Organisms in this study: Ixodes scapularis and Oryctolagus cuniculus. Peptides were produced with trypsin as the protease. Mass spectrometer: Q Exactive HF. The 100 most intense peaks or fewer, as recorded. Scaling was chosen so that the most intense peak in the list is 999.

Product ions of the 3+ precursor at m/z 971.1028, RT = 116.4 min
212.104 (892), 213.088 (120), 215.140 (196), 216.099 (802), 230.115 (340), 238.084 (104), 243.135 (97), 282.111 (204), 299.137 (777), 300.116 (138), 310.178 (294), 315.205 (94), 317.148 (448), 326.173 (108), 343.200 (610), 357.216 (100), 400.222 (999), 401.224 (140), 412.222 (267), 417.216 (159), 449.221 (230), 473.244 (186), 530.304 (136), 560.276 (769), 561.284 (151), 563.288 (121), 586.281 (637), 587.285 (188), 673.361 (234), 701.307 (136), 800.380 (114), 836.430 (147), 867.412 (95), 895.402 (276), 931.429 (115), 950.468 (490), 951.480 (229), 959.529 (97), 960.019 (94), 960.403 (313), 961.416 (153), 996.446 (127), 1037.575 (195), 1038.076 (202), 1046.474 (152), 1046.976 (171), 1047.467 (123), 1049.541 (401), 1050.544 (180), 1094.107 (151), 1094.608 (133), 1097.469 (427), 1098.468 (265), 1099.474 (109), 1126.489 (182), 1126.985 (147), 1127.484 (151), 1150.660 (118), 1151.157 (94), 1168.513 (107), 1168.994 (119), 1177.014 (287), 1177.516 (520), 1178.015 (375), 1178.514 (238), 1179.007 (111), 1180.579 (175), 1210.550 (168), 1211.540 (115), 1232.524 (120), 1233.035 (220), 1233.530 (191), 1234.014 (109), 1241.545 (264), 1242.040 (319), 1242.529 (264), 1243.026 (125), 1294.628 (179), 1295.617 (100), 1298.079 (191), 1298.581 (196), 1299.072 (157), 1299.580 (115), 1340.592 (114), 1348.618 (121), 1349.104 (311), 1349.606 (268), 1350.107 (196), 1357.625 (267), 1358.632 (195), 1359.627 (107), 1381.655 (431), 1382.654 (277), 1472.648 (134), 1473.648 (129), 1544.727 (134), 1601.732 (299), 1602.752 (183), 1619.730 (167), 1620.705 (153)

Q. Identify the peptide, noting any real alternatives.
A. SQTLETC(cam)TEELFDFLHC(cam)VDHC(cam)AAK
Probability correct: 99%

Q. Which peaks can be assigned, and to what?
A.
y4 449.221
y5 586.281
y6 701.307
y7 800.380
y8 960.403
y9 1097.469
y10 1210.550
y11 1357.625
y12 1472.648
y13 1619.730
y15(2+) 931.429
y17(2+) 1046.474
y18(2+) 1126.489
y19(2+) 1177.014
y20(2+) 1241.545
y21(2+) 1298.079
b2 216.099
b3 317.148
y11-17 1340.592
y20-18(2+) 1232.524
y20-17(2+) 1233.035
b3-18 299.137
b4-18 412.222
internal-QTL 343.200
y5 13C 587.285
y17(2+) 13C 1046.976
y9 13C 1098.468
y9 13C2 1099.474
y18(2+) 13C 1126.985
y18(2+) 13C2 1127.484
y19(2+) 13C 1177.516
y19(2+) 13C2 1178.015
y19(2+) 13C3 1178.514
y20-17(2+) 13C 1233.530
y20(2+) 13C 1242.040
y21(2+) 13C 1298.581
y21(2+) 13C2 1299.072
y21(2+) 13C3 1299.580
y11 13C 1358.632
y11 13C2 1359.627
y12 13C 1473.648